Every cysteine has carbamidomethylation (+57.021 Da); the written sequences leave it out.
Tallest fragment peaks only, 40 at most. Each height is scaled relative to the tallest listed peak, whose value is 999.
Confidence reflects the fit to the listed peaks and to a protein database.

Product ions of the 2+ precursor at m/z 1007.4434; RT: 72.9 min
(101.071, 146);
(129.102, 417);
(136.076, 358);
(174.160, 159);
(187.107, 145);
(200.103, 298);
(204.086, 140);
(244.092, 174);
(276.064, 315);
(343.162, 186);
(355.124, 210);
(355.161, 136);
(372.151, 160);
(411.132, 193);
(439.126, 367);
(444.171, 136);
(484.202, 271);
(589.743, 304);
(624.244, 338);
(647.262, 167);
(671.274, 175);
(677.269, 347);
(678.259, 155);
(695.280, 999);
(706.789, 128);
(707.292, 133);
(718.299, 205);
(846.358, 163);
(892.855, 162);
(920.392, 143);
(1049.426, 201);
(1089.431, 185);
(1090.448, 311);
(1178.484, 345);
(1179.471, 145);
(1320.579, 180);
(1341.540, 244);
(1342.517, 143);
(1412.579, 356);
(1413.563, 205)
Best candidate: CDYGKAPGAEEYAQQDVL (confidence 99%)
Mods: only the fixed ones | Calculated mass: 2012.8786 Da | Share of listed intensity explained: 70% | Cleavages seen: 9 of 17 | From protein: 2',3'-cyclic-nucleotide 3'-phosphodiesterase (CNP, P09543) | Residues: 257-274 | Species: Homo sapiens | Neutral mass: 2012.872 Da
Ion assignments: 101.071 imm. Q, 136.076 imm. Y, 200.103 int AQ, 244.092 int QD, 276.064 b_2, 343.162 int QDV, 355.161 int PGAE, 372.151 int QQD, 411.132 a_3, 439.126 b_3, 484.202 int PGAEE, 589.743 b_11++, 624.244 b_5, 647.262 int PGAEEY, 671.274 b_12++, 677.269 b_6-H2O, 678.259 b_6-NH3, 695.280 b_6, 706.789 b_13++, 707.292 b_13++ isotope, 920.392 b_9, 1049.426 b_10, 1178.484 b_11, 1341.540 b_12, 1412.579 b_13

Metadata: Sample source (organism): Homo sapiens. Recorded for this sample: material: prefrontal cortex, sarkosyl-insoluble filament extract; clinical group: FTLD-TDP type C; extract: sarkosyl-insoluble, chymotrypsin digest; fraction: 1. Peptides were produced with chymotrypsin as the protease. Precursors were fragmented using HCD; instrument: Q Exactive Plus.